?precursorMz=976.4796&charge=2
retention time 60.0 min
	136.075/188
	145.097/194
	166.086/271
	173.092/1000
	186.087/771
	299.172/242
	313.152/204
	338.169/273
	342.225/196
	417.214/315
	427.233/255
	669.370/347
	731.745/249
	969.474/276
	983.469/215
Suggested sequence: ANLQK[GG]GENPSQYGITAF
How sure: high
PTMs: a diglycine remnant of ubiquitin on K5
Formula: C85H130N24O29
Monoisotopic mass: 1950.9436 Da
Error: +0.6 ppm
Intensity explained: 85%
Backbone bonds with an ion: 7 of 16
From protein: Phospholipid-transporting ATPase ABCA1 (Abca1, P41233)
Position in protein: 1616-1632
Protein's organism: Mus musculus
Observed mass: 1950.945 Da
Termini: one end was not made by the enzyme
Order not shown by the fragments: A1-N2, G6-N8, P9-I14, T15-A16
Marked peaks: 173.092 -> TA internal, 186.087 -> b2, 669.370 -> b5, 969.474 -> b8, 338.169 -> y3, 166.086 -> y1, 427.233 -> b4, 299.172 -> b3, 983.469 -> y9, 313.152 -> PSQ internal, 145.097 -> TA-CO internal, 136.075 -> Imm-Y

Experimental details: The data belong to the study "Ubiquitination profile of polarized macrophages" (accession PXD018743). Organism: Mus musculus. Recorded for this sample: material: macrophages; treatment: vehicle (PBS); extract: K-ε-GG ubiquitin remnant peptide enrichment. enzyme=trypsin. The spectra come from Q Exactive, and fragmentation was by HCD.